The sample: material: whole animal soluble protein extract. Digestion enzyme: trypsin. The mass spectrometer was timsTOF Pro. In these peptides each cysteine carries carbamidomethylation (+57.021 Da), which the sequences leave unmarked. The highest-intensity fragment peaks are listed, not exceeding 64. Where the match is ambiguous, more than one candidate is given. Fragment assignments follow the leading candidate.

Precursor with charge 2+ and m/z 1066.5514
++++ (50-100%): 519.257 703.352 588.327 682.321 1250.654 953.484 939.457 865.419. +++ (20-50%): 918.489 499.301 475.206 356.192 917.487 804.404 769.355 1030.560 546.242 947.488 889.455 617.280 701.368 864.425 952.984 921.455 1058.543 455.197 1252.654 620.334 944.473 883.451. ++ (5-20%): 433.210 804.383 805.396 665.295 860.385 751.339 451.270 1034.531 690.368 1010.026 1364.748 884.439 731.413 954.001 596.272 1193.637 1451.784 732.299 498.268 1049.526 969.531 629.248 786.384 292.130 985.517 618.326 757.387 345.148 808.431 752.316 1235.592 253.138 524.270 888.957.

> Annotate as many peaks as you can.
y3 at 451.27, y4 at 588.33, y5 at 703.35, y6 at 804.40, y7 at 917.49, y8 at 1030.56, y9 at 1193.64, y10 at 1250.65, y14^2 at 888.96, y15^2 at 952.98, b3 at 356.19, b4 at 519.26, b5 at 682.32, b6 at 769.36, b8 at 939.46, y6-18 at 786.38, y15-17^2 at 944.47, b5-17 at 665.30, b6-18 at 751.34, b6-17 at 752.32, b7-18 at 864.43, b7-17 at 865.42, b8-18 at 921.46, internal-QY at 292.13, internal-QYY at 455.20, y15^2+i at 953.48

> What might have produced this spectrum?
NIQYYSLGYLLTDHYLR
Estimated probability: 99%

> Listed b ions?
b3, b4, b5, b6 and b8.